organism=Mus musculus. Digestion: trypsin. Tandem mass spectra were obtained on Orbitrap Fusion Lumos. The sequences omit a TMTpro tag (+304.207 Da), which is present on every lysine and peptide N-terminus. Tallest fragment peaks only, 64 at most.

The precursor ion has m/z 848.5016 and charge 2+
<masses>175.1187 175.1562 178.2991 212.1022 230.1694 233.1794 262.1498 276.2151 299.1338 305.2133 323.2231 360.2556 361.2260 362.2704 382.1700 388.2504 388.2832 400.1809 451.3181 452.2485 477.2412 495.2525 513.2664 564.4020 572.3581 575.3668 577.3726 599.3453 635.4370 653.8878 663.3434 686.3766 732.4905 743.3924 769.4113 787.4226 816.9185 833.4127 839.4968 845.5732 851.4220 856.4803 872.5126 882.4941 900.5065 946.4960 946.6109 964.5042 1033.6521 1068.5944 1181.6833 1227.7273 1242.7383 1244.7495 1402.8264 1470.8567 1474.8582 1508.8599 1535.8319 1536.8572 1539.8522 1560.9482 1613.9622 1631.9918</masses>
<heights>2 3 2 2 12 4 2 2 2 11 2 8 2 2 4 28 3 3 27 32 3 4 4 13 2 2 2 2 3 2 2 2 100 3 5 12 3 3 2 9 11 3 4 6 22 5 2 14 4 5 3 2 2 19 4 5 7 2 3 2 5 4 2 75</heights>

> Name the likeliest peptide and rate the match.
M(+15.99)PNSTIPALK
Confidence in the match: 99%
Alternative assignments: nothing close

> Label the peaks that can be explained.
| m/z | ion |
|---|---|
| 212.1022 | PN internal |
| 299.1338 | PNS internal |
| 305.2133 | whole tag |
| 400.1809 | PNST internal |
| 451.3181 | y1 |
| 452.2485 | b1 |
| 513.2664 | PNSTI internal |
| 564.4020 | y2 |
| 599.3453 | b3-CH4SO |
| 635.4370 | y3 |
| 663.3434 | b3 |
| 686.3766 | b4-CH4SO |
| 732.4905 | y4 |
| 787.4226 | b5-CH4SO |
| 833.4127 | b5-H2O |
| 839.4968 | precursor-H2O^2 |
| 845.5732 | y5 |
| 851.4220 | b5 |
| 900.5065 | b6-CH4SO |
| 946.4960 | b6-H2O |
| 964.5042 | b6 |
| 1033.6521 | y7 |
| 1068.5944 | b8-CH4SO |
| 1181.6833 | b9-CH4SO |
| 1227.7273 | y9-NH3 |
| 1244.7495 | y9 |

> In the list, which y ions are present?
y1, y2, y3, y4, y5, y7 and y9.

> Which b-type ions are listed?
b1, b3, b5 and b6.